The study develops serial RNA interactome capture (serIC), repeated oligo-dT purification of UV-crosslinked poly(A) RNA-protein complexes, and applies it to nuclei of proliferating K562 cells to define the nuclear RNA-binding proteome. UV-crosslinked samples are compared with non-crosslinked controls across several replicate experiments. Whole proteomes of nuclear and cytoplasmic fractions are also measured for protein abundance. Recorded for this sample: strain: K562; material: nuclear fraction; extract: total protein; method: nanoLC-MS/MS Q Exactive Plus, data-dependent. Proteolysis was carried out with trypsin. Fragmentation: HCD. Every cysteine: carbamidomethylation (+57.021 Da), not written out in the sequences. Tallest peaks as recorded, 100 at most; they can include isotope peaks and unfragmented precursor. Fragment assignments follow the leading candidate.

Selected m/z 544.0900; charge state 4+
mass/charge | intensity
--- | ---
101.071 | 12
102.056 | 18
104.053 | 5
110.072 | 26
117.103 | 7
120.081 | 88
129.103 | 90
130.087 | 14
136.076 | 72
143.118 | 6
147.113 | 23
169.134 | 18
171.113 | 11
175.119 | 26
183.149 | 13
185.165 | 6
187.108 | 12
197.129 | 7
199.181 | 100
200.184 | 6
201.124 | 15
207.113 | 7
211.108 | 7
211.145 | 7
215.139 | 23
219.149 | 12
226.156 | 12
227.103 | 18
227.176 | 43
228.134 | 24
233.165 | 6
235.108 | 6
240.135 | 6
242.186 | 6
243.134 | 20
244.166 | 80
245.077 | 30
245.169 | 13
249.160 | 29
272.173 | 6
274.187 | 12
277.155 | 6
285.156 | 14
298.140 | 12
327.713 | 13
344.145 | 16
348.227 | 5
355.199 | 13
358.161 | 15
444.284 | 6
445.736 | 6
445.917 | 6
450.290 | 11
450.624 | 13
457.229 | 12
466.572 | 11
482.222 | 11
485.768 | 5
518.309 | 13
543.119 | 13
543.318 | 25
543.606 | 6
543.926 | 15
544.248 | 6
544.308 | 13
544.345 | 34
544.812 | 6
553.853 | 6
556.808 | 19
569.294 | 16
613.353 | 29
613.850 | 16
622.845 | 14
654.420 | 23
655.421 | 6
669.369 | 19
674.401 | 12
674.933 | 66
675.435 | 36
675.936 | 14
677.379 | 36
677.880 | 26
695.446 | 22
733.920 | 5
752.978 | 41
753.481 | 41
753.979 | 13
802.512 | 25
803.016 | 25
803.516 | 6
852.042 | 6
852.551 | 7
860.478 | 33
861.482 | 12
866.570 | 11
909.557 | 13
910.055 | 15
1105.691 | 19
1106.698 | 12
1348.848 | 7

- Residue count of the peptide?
  The peptide has 20 residues.

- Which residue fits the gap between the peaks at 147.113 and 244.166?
  The residue mass of proline (P) is 97.053, which matches the gap of 97.053.

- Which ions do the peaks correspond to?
  147.113 y1, 244.166 y2, 444.284 y4, 654.420 y6, 327.713 y6++, 866.570 y8, 1348.848 y12, 674.933 y12++, 450.290 y12+++, 752.978 y14++, 802.512 y15++, 852.042 y16++, 909.557 y17++, 227.176 b2, 129.103 y1-H2O, 130.087 y1-NH3, 226.156 y2-H2O, 199.181 a2, 344.145 int EDV, 355.199 int PEK, 358.161 int LED, 457.229 int LEDV, 695.446 int PEKKVL, 102.056 imm E, 200.184 a2 isotope, 245.169 y2 isotope, 450.624 y12+++ isotope, 655.421 y6 isotope, 675.435 y12++ isotope, 675.936 y12++ 2nd isotope, 753.481 y14++ isotope, 753.979 y14++ 2nd isotope, 803.016 y15++ isotope, 803.516 y15++ 2nd isotope, 910.055 y17++ isotope

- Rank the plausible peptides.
  ILEDVVGVPEKKVLPITVPK
ID confidence: highly likely, 90%

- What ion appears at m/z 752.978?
  Assignment for m/z 752.978: y14++, i.e. the last 14 residues (GVPEKKVLPITVPK), charge 2+.

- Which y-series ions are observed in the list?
  y1, y2, y4, y6, y8, y12, y14, y15, y16 and y17.

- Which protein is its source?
  Targeting protein for Xklp2 (TPX2, Q9ULW0), residues 466 to 485.

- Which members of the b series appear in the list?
  b2.